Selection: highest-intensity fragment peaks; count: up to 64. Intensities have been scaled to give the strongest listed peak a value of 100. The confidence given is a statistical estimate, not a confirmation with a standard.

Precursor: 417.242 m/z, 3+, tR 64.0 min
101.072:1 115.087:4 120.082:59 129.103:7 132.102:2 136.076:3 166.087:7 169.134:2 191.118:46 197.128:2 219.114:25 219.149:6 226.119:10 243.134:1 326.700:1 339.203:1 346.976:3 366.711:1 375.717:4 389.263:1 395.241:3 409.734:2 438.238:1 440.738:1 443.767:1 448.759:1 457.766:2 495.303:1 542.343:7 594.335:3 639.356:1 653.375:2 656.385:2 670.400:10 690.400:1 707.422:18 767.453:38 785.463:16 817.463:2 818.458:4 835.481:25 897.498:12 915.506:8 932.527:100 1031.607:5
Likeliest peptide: AFVPQLRSGKF 0.99
Modifications: none
Theoretical neutral mass: 1248.6979 Da
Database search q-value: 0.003
Protein match: SWI/SNF-related matrix-associated actin-dependent regulator of chromatin subfamily A member 4 (SMARCA4, P51532)
Location: 843-853
Taxon: Homo sapiens
Observed mass: 1248.704 Da
Order not shown by the fragments: A1-F2, S8-K10
Matched peaks:
y1: 166.09
y4: 438.24
y5: 594.34
y6: 707.42
y7: 835.48
y8: 932.53
y9: 1031.61
b2: 219.11
b6: 656.39
y6-NH3: 690.40
y7-H2O: 817.46
y7-NH3: 818.46
y7-NH3++: 409.73
y8-NH3: 915.51
y8-H2O++: 457.77
b6-NH3: 639.36
a2: 191.12
VP-CO internal: 169.13
VP internal: 197.13
PQ internal: 226.12
PQL internal: 339.20
PQLR internal: 495.30
immonium Q: 101.07
immonium F: 120.08

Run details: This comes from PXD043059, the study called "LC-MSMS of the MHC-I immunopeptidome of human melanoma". The analysed material came from Homo sapiens. The sample: extract: MHC class I immunoprecipitated peptides. Digestion: none; peptides measured without protease treatment. Instrument | orbitrap.